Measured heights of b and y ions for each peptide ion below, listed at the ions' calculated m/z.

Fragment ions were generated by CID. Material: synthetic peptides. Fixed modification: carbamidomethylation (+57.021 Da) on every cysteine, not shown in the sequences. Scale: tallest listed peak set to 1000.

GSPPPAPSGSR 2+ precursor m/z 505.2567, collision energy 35
145.061 | 1 [b2]
175.119 | 1 [y1]
242.114 | 4 [b3]
262.151 | 2 [y2]
319.172 | 1 [y3]
336.177 | 1 [y7²⁺]
339.166 | 6 [b4]
384.704 | 3 [y8²⁺]
406.204 | 1 [y4]
433.230 | 1000 [y9²⁺]
436.219 | 1 [b5]
574.294 | 1 [y6]
671.347 | 12 [y7]
691.341 | 1 [b8]
768.400 | 35 [y8]
835.394 | 1 [b10]
865.453 | 4 [y9]

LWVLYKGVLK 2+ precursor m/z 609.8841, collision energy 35
260.197 | 42 [y2]
300.171 | 548 [b2]
354.226 | 15 [y6²⁺]
359.265 | 16 [y3]
399.239 | 226 [b3]
402.244 | 3 [b6²⁺]
410.768 | 18 [y7²⁺]
416.287 | 137 [y4]
430.755 | 4 [b7²⁺]
460.302 | 285 [y8²⁺]
480.289 | 13 [b8²⁺]
512.323 | 50 [b4]
544.382 | 137 [y5]
553.342 | 320 [y9²⁺]
675.386 | 71 [b5]
707.445 | 437 [y6]
803.481 | 26 [b6]
820.529 | 713 [y7]
860.503 | 20 [b7]
919.598 | 1000 [y8]
959.571 | 110 [b8]
1072.655 | 128 [b9]
1105.677 | 16 [y9]

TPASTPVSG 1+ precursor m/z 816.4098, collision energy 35
270.145 | 159 [b3]
357.177 | 101 [b4]
359.193 | 977 [y4]
458.225 | 1000 [b5]
460.240 | 188 [y5]
547.272 | 143 [y6]
555.277 | 29 [b6]
618.309 | 559 [y7]
654.346 | 688 [b7]
715.362 | 154 [y8]
741.378 | 592 [b8]

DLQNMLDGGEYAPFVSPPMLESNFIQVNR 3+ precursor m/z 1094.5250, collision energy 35
315.190 | 5 [y5²⁺]
357.177 | 6 [b3]
388.230 | 29 [y3]
471.220 | 8 [b4]
489.262 | 24 [y8²⁺]
516.289 | 105 [y4]
602.260 | 38 [b5]
610.325 | 31 [y10²⁺]
629.373 | 75 [y5]
715.344 | 78 [b6]
724.372 | 46 [y12²⁺]
772.898 | 457 [y13²⁺]
776.441 | 34 [y6]
816.414 | 854 [y14²⁺]
830.371 | 22 [b7]
865.948 | 83 [y15²⁺]
887.393 | 43 [b8]
890.484 | 87 [y7]
939.483 | 48 [y16²⁺]
944.414 | 91 [b9]
977.516 | 143 [y8]
988.009 | 1000 [y17²⁺]
1023.527 | 309 [y18²⁺]
1073.457 | 154 [b10]
1106.559 | 86 [y9]
1219.643 | 118 [y10]
1226.602 | 173 [y22²⁺]
1236.520 | 71 [b11]
1284.115 | 94 [y23²⁺]
1307.557 | 415 [b12]
1340.657 | 77 [y24²⁺]
1350.683 | 35 [y11]
1404.610 | 70 [b13]
1447.736 | 51 [y12]
1527.228 | 11 [y27²⁺]
1544.789 | 60 [y13]
1551.678 | 55 [b14]
1631.821 | 95 [y14]
1650.747 | 254 [b15]
1730.889 | 6 [y15]
1737.779 | 114 [b16]
1834.832 | 4 [b17]
1931.884 | 12 [b18]

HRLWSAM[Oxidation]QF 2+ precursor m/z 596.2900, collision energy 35
166.086 | 1 [y1]
294.145 | 327 [y2]
294.167 | 327 [b2]
297.169 | 5 [b4²⁺]
376.204 | 34 [b6²⁺]
407.251 | 115 [b3]
441.180 | 216 [y3]
449.721 | 229 [b7²⁺]
512.217 | 52 [y4]
513.751 | 1000 [b8²⁺]
527.761 | 19 [y8²⁺]
599.249 | 5 [y5]
680.363 | 90 [b5]
751.400 | 226 [b6]
785.329 | 71 [y6]
898.413 | 442 [y7]
898.435 | 442 [b7]
1026.494 | 29 [b8]
1054.514 | 42 [y8]

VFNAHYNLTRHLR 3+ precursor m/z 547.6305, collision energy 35
175.119 | 22 [y1]
213.135 | 53 [y3²⁺]
247.144 | 46 [b2]
285.145 | 18 [b5²⁺]
288.203 | 11 [y2]
291.185 | 2 [y4²⁺]
341.709 | 16 [y5²⁺]
361.187 | 36 [b3]
398.251 | 7 [y6²⁺]
423.698 | 6 [b7²⁺]
425.262 | 15 [y3]
432.224 | 49 [b4]
455.272 | 35 [y7²⁺]
536.804 | 189 [y8²⁺]
569.283 | 18 [b5]
581.363 | 5 [y4]
605.334 | 342 [y9²⁺]
608.815 | 9 [b10²⁺]
640.852 | 285 [y10²⁺]
682.411 | 11 [y5]
697.874 | 1000 [y11²⁺]
732.346 | 10 [b6]
733.886 | 25 [b12²⁺]
771.408 | 197 [y12²⁺]
795.495 | 3 [y6]
846.389 | 3 [b7]
909.538 | 6 [y7]
959.473 | 2 [b8]
1072.601 | 1 [y8]
1209.660 | 1 [y9]
1216.622 | 1 [b10]
1353.681 | 1 [b11]

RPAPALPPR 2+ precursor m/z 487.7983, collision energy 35
175.119 | 244 [y1]
247.148 | 16 [b5²⁺]
254.161 | 48 [b2]
272.172 | 116 [y2]
277.176 | 10 [y5²⁺]
325.198 | 172 [b3]
325.703 | 172 [y6²⁺]
352.216 | 448 [b7²⁺]
361.221 | 24 [y7²⁺]
369.224 | 463 [y3]
400.742 | 507 [b8²⁺]
409.748 | 250 [y8²⁺]
422.251 | 59 [b4]
482.309 | 52 [y4]
493.288 | 80 [b5]
553.346 | 48 [y5]
606.372 | 1000 [b6]
650.398 | 624 [y6]
703.425 | 60 [b7]
721.436 | 178 [y7]
800.478 | 196 [b8]
818.488 | 982 [y8]

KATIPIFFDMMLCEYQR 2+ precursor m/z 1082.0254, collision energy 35
301.187 | 1 [b3]
303.178 | 1 [y2]
414.271 | 146 [b4]
466.241 | 49 [y3]
511.324 | 8 [b5]
517.289 | 2 [b9²⁺]
595.283 | 47 [y4]
623.257 | 2 [y9²⁺]
624.408 | 41 [b6]
696.791 | 2 [y10²⁺]
704.872 | 5 [b12²⁺]
755.314 | 153 [y5]
771.476 | 55 [b7]
826.867 | 3 [y12²⁺]
849.409 | 4 [b14²⁺]
868.398 | 112 [y6]
875.393 | 167 [y13²⁺]
918.545 | 48 [b8]
931.936 | 36 [y14²⁺]
982.459 | 7 [y15²⁺]
994.970 | 4 [b16²⁺]
999.439 | 99 [y7]
1017.978 | 10 [y16²⁺]
1033.572 | 172 [b9]
1130.479 | 291 [y8]
1164.612 | 29 [b10]
1245.506 | 175 [y9]
1295.653 | 41 [b11]
1392.574 | 222 [y10]
1408.737 | 41 [b12]
1539.643 | 206 [y11]
1568.767 | 21 [b13]
1652.727 | 36 [y12]
1697.810 | 20 [b14]
1749.780 | 1000 [y13]
1860.873 | 7 [b15]
1862.864 | 31 [y14]
1963.911 | 15 [y15]
1988.932 | 15 [b16]

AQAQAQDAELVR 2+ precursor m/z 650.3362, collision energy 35
200.103 | 220 [b2]
271.140 | 213 [b3]
274.187 | 129 [y2]
351.693 | 1 [y6²⁺]
387.271 | 293 [y3]
399.199 | 155 [b4]
451.241 | 4 [y8²⁺]
470.236 | 207 [b5]
515.270 | 49 [y9²⁺]
516.314 | 256 [y4]
550.788 | 641 [y10²⁺]
587.351 | 239 [y5]
598.294 | 140 [b6]
614.818 | 45 [y11²⁺]
702.378 | 504 [y6]
713.321 | 117 [b7]
784.358 | 94 [b8]
830.437 | 691 [y7]
901.474 | 1000 [y8]
913.401 | 166 [b9]
1026.485 | 117 [b10]
1029.532 | 469 [y9]
1100.569 | 969 [y10]
1125.553 | 343 [b11]

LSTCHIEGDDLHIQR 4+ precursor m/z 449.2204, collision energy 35
152.092 | 1 [y2²⁺]
175.119 | 3 [y1]
185.112 | 1 [y4³⁺]
201.123 | 50 [b2]
222.806 | 5 [y5³⁺]
261.149 | 1 [y6³⁺]
277.164 | 23 [y4²⁺]
300.134 | 3 [b5²⁺]
302.171 | 1 [b3]
303.178 | 11 [y2]
318.498 | 1 [y8³⁺]
333.706 | 322 [y5²⁺]
356.676 | 6 [b6²⁺]
361.512 | 3 [y9³⁺]
391.219 | 26 [y6²⁺]
399.207 | 43 [y10³⁺]
416.262 | 43 [y3]
421.197 | 23 [b7²⁺]
449.708 | 1 [b8²⁺]
460.207 | 9 [b12³⁺]
477.244 | 22 [y8²⁺]
497.901 | 43 [b13³⁺]
498.237 | 43 [y12³⁺]
507.221 | 7 [b9²⁺]
531.919 | 1000 [y13³⁺]
541.765 | 46 [y9²⁺]
553.320 | 9 [y4]
560.930 | 916 [y14³⁺]
564.735 | 523 [b10²⁺]
598.307 | 21 [y10²⁺]
599.261 | 15 [b5]
621.277 | 2 [b11²⁺]
666.836 | 32 [y11²⁺]
689.806 | 2 [b12²⁺]
712.345 | 3 [b6]
746.852 | 5 [y12²⁺]
781.432 | 1 [y6]
797.376 | 1 [y13²⁺]
810.378 | 1 [b14²⁺]
841.387 | 5 [b7]
898.409 | 1 [b8]
953.480 | 1 [y8]
1013.436 | 1 [b9]
1082.522 | 1 [y9]
1128.463 | 2 [b10]
1241.547 | 1 [b11]

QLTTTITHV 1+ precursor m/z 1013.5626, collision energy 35
343.198 | 25 [b3]
356.193 | 588 [y3]
444.245 | 43 [b4]
469.277 | 173 [y4]
545.293 | 53 [b5]
570.325 | 233 [y5]
658.377 | 135 [b6]
671.372 | 205 [y6]
759.425 | 105 [b7]
772.420 | 401 [y7]
885.504 | 36 [y8]
896.484 | 1000 [b8]

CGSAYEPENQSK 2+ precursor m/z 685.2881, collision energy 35
218.059 | 32 [b2]
234.145 | 25 [y2]
305.091 | 87 [b3]
362.203 | 14 [y3]
376.129 | 59 [b4]
416.196 | 3 [y7²⁺]
476.246 | 71 [y4]
497.727 | 8 [y8²⁺]
539.192 | 137 [b5]
576.762 | 23 [y10²⁺]
605.273 | 29 [y11²⁺]
605.289 | 29 [y5]
668.234 | 335 [b6]
702.342 | 1000 [y6]
765.287 | 7 [b7]
831.384 | 465 [y7]
894.330 | 38 [b8]
994.448 | 399 [y8]
1008.373 | 21 [b9]
1065.485 | 140 [y9]
1136.431 | 40 [b10]
1152.517 | 63 [y10]
1209.538 | 7 [y11]
1223.463 | 21 [b11]

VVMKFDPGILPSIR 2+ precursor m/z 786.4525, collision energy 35
330.185 | 8 [b3]
375.235 | 2 [y3]
378.242 | 3 [y7²⁺]
409.217 | 8 [b7²⁺]
426.769 | 10 [y8²⁺]
458.280 | 259 [b4]
472.288 | 154 [y4]
484.282 | 4 [y9²⁺]
494.270 | 8 [b9²⁺]
557.816 | 10 [y10²⁺]
585.372 | 176 [y5]
599.339 | 16 [b11²⁺]
605.348 | 121 [b5]
687.384 | 203 [y12²⁺]
698.456 | 19 [y6]
699.397 | 9 [b13²⁺]
720.375 | 538 [b6]
736.918 | 31 [y13²⁺]
817.428 | 14 [b7]
852.530 | 1000 [y8]
874.449 | 15 [b8]
967.557 | 241 [y9]
987.533 | 102 [b9]
1100.617 | 136 [b10]
1114.625 | 404 [y10]
1197.670 | 8 [b11]
1242.720 | 42 [y11]
1284.702 | 7 [b12]
1373.761 | 15 [y12]
1397.786 | 21 [b13]

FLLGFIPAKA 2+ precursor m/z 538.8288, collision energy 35
218.150 | 47 [y2]
261.160 | 540 [b2]
289.187 | 25 [y3]
323.700 | 6 [y6²⁺]
352.211 | 6 [y7²⁺]
374.244 | 154 [b3]
386.240 | 984 [y4]
408.753 | 162 [y8²⁺]
431.265 | 117 [b4]
465.295 | 58 [y9²⁺]
494.305 | 598 [b9²⁺]
499.324 | 269 [y5]
578.334 | 211 [b5]
646.392 | 178 [y6]
691.418 | 791 [b6]
703.414 | 618 [y7]
788.471 | 30 [b7]
816.498 | 1000 [y8]
859.508 | 150 [b8]
929.582 | 15 [y9]
987.603 | 18 [b9]